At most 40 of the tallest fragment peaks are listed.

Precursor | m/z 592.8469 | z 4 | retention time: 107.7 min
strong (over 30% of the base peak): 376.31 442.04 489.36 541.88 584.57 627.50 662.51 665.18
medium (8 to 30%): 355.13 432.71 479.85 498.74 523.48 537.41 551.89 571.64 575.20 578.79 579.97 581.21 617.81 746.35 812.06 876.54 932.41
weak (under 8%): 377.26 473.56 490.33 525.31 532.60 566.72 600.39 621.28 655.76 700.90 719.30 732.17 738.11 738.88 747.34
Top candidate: [+229.1629]-ELEDK[+229.1629]IHLGEEQLK[+229.1629] - 99%
Calculated monoisotopic mass: 2367.3618 Da; Error: -1.4 ppm; Matched intensity: 65%; Backbone bonds with an ion: 9 of 13; Protein match: Protein Shroom2 (SHROOM2, Q13796); Location: 1591-1604; Taxon: Homo sapiens; Residues the ladder does not order: E1-D4, I6-H7
Assigned peaks: {"376.31": "y1", "377.26": "y1 iso1", "432.71": "y9+++", "442.04": "b7+++", "479.85": "b8+++", "489.36": "y2", "490.33": "y2 iso1", "498.74": "b9+++", "523.48": "y7++", "537.41": "b5++", "541.88": "b10+++", "551.89": "y10+++", "600.39": "y3-NH3", "627.50": "b12+++", "662.51": "b7++", "665.18": "b13+++", "746.35": "y4", "812.06": "b10++", "876.54": "b11++", "932.41": "y6"}

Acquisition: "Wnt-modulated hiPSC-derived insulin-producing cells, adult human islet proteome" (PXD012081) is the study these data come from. Sample from Homo sapiens. Experimental condition: run type: fraction series; material: hiPSC-derived pancreatic endocrine cells and adult pancreatic islets (mixed in TMT pool); extract: basic pH reversed-phase peptide fraction. The protease used was trypsin. Spectra from Orbitrap Fusion, fragmentation method CID. MS2 resolution: low (0.5 m/z tolerance).